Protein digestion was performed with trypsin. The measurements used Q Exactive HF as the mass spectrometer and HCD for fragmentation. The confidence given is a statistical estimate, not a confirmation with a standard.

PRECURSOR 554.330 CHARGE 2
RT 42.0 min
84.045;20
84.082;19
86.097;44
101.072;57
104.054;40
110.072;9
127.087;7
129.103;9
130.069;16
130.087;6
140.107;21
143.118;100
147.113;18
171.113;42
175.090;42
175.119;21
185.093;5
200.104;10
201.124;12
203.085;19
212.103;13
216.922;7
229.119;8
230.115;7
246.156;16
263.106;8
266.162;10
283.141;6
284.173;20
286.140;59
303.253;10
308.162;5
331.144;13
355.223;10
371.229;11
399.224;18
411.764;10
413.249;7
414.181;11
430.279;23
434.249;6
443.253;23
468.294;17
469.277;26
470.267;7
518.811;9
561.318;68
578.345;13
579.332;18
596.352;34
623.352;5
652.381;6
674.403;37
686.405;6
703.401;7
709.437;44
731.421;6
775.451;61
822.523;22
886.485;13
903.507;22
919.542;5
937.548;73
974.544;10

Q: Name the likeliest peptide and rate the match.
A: AVDLIQK[+56.0262]HK (prob. 0.90)

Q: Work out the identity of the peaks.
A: 84.045 imm. Q-NH3 | 84.082 imm. K-NH3 | 86.097 imm. L/I | 101.072 imm. Q | 110.072 imm. H | 129.103 y1-H2O | 130.087 y1-NH3 | 143.118 a2 | 147.113 y1 | 171.113 b2 | 201.124 internal DL-CO | 229.119 internal DL | 266.162 y2-H2O | 284.173 y2 | 286.140 b3 | 355.223 y5(2+) | 371.229 a4 | 399.224 b4 | 411.764 y6(2+) | 468.294 y3 | 469.277 y7(2+) | 518.811 y8(2+) | 578.345 y4-H2O | 579.332 y4-NH3 | 596.352 y4 | 709.437 y5 | 822.523 y6 | 919.542 y7-H2O | 937.548 y7

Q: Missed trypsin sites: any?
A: None present.

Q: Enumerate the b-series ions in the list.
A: b2, b3 and b4.

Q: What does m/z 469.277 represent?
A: At m/z 469.277: y7(2+), corresponding to the last 7 residues (DLIQKHK), charge 2+.